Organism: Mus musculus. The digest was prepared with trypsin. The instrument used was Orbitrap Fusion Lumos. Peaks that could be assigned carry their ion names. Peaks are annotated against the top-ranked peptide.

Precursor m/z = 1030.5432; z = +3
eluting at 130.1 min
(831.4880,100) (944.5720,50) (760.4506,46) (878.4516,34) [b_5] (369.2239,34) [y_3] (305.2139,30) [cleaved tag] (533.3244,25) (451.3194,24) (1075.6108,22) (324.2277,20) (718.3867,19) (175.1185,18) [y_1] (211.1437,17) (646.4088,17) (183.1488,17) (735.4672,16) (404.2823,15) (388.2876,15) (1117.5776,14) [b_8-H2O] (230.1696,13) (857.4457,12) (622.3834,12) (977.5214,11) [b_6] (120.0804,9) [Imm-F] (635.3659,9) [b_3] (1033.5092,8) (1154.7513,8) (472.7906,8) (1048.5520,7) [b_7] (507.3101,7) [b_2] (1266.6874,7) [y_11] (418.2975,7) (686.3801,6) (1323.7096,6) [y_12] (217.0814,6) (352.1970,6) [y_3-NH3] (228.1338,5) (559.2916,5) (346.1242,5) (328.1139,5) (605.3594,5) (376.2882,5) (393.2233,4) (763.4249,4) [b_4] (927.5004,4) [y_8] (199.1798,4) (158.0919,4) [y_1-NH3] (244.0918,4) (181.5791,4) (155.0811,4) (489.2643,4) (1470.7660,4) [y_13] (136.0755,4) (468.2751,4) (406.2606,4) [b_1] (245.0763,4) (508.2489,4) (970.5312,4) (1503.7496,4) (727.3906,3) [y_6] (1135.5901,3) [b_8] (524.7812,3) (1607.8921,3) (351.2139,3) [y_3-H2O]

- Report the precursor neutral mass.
  A neutral mass of 3088.608 Da follows from (m/z − 1.00728) × 3.

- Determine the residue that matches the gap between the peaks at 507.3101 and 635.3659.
  For a gap of 128.0558, the match is glutamine (Q), with residue mass 128.0586.

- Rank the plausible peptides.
  [TMTpro]-TTQQDVASLLEEFGPIESINMIPPR
Match confidence: 0.99